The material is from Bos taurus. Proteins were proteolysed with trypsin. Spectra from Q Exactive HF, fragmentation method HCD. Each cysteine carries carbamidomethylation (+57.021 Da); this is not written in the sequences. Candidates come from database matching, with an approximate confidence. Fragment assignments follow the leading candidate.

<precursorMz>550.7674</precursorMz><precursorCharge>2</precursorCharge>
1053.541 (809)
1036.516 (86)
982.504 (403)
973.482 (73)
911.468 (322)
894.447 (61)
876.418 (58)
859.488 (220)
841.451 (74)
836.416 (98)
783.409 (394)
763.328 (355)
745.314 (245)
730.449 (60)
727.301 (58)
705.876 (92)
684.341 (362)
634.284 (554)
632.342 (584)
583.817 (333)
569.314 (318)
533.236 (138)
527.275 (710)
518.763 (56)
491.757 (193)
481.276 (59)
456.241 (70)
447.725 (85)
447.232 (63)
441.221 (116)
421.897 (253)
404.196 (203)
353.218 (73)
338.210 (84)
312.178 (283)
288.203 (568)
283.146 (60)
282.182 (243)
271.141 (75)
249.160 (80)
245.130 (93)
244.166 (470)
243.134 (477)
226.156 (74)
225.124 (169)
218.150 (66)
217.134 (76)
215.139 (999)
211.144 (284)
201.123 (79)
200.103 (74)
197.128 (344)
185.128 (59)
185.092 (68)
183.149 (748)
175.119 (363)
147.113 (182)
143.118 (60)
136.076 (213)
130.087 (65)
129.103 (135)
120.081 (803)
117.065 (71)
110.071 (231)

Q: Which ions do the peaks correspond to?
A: [(129.103, "y1-H2O"), (130.087, "y1-NH3"), (147.113, "y1"), (197.128, "a2"), (225.124, "b2"), (226.156, "y2-H2O"), (244.166, "y2"), (338.210, "b3"), (404.196, "y3"), (533.236, "y4"), (634.284, "y5"), (745.314, "y6-H2O"), (763.328, "y6"), (876.418, "y7")]

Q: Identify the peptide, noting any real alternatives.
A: [-17.0265]-QLLETECPK
Probability correct: 99%

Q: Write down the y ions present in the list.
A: y1, y2, y3, y4, y5, y6 and y7.

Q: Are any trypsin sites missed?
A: None present.